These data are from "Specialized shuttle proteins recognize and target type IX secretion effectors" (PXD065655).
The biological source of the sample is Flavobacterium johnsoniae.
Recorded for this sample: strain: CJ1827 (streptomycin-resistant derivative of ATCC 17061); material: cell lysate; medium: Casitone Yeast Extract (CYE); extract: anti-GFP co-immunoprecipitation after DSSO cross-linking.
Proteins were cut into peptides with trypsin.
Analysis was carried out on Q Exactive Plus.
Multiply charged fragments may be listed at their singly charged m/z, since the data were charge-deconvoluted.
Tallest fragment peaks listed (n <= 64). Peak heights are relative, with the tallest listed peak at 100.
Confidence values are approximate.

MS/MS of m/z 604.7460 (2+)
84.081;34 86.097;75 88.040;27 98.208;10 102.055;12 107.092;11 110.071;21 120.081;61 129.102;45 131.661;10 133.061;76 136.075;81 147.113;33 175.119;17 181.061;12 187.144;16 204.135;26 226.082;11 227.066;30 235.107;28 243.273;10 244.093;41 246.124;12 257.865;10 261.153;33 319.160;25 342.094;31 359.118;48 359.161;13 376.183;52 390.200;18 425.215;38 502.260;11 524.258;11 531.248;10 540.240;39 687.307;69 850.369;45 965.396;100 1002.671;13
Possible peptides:
#1 DQDYFDYSR (confident)
Mods: none; Molecular formula: C53H69N13O20; Error: -0.6 ppm; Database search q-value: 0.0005; Species: Flavobacterium johnsoniae; Precursor neutral mass: 1207.477 Da; Residues whose order the peaks leave open: D1-Q2, Y7-S8
Peak identities: y1 at 175.119 | y3 at 425.215 | y4 at 540.240 | y5 at 687.307 | y6 at 850.369 | y7 at 965.396 | b2 at 244.093 | b3 at 359.118 | b2-H2O at 226.082 | b2-NH3 at 227.066 | b3-NH3 at 342.094 | a1 at 88.040 | F immonium at 120.081 | Y immonium at 136.075